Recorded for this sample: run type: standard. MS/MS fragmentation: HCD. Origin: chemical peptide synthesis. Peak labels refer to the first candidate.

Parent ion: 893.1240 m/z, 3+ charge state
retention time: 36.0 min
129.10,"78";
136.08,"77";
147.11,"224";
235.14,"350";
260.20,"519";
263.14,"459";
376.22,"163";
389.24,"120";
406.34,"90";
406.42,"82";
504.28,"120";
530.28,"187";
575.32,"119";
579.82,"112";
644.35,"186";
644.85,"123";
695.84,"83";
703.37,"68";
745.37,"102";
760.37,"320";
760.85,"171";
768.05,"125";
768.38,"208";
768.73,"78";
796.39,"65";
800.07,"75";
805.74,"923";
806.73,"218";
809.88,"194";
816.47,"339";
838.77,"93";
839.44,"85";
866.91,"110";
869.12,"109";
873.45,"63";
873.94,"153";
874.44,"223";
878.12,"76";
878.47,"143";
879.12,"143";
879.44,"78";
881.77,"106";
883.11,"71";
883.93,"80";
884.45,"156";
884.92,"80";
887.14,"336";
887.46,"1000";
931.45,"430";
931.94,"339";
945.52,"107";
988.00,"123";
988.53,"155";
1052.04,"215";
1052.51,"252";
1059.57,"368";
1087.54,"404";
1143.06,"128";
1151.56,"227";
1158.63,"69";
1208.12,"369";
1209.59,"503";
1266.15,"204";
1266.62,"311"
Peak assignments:
- y1-H2O, 129.10
- imm. Y, 136.08
- y1, 147.11
- a2, 235.14
- y2, 260.20
- b2, 263.14
- b3, 376.22
- y3, 389.24
- b4, 504.28
- y9 2+, 530.28
- b5, 575.32
- y10 2+, 579.82
- y11 2+, 644.35
- b12 2+, 695.84
- b6, 703.37
- y13 2+, 745.37
- b13 2+, 760.37
- y20 3+, 768.05
- y20 3+ 13C, 768.38
- y21 3+, 805.74
- y14 2+, 809.88
- b7, 816.47
- y22 3+, 838.77
- b15 2+, 866.91
- y15 2+, 873.94
- y15 2+ 13C, 874.44
- precursor-H2O 3+, 887.14
- precursor-NH3 3+, 887.46
- b16 2+, 931.45
- y8, 945.52
- y17 2+, 988.00
- y18 2+, 1052.04
- b9, 1059.57
- y19 2+, 1087.54
- y20-NH3 2+, 1143.06
- y20 2+, 1151.56
- y10, 1158.63
- y21 2+, 1208.12
- b21 2+, 1209.59
- b22 2+, 1266.15
Peptide call: YVLQAQIDKESDEVNEGELKEIK 99%
Mods: none; Monoisotopic mass: 2676.3494 Da; Bond coverage: 18 of 22